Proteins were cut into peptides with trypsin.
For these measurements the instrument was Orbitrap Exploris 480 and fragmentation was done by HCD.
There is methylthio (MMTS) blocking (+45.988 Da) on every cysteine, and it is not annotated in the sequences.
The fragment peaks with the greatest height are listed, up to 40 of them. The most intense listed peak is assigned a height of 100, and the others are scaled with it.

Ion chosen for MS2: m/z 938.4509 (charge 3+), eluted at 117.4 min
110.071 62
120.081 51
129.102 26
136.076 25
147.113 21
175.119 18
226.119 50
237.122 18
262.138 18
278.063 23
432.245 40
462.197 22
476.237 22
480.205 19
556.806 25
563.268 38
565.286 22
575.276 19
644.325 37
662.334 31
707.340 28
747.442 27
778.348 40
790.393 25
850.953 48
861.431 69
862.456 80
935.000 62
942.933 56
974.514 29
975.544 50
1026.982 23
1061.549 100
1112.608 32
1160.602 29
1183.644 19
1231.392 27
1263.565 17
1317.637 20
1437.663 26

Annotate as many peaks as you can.
147.113 y1
262.138 y2
476.237 y4
563.268 y5
662.334 y6
790.393 y7
861.431 y8
974.514 y9
1061.549 y10
1160.602 y11
1437.663 y13
480.205 b4
707.340 b6
1263.565 b12
129.102 y1-H2O
644.325 y6-H2O
462.197 b4-H2O
575.276 b5-H2O
237.122 a2
278.063 internal CQ
136.076 immonium Y

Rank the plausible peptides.
TYNTINPTDGSVICQVSLAQVSDVDK - 99%